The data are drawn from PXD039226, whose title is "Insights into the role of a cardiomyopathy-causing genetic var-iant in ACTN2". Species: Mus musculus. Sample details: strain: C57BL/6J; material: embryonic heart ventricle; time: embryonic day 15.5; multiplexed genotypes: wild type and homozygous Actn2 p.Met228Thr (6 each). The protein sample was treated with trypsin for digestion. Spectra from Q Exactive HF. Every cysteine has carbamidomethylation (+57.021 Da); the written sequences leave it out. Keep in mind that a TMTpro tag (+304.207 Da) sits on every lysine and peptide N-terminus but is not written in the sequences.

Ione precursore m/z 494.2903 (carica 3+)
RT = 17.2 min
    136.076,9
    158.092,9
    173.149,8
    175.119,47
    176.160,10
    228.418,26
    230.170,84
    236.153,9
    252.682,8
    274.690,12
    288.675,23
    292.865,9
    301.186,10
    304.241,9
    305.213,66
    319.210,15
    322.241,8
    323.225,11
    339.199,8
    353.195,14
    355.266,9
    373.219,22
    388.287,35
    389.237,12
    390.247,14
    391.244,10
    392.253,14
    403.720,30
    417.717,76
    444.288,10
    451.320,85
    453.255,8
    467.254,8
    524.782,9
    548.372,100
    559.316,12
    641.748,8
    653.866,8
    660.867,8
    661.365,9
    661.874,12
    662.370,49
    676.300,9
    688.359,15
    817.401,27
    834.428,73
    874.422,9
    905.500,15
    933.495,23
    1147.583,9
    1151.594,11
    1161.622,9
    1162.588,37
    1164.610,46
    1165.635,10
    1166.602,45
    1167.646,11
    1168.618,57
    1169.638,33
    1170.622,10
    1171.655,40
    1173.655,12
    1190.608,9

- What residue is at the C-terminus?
  Lysine (K)

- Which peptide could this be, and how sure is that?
  RDEEVPK
Confidence: 99%

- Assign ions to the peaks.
  274.69 y2++, 288.68 b2++, 305.21 whole tag, 353.20 b3++, 417.72 b4++, 451.32 y1, 467.25 b5++, 548.37 y2, 559.32 b2-NH3, 688.36 b3-NH3, 817.40 b4-NH3, 834.43 b4, 905.50 a5, 933.50 b5

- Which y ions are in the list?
  y1 and y2.

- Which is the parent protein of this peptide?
  Titin (Ttn, A2ASS6), residues 34265 to 34271.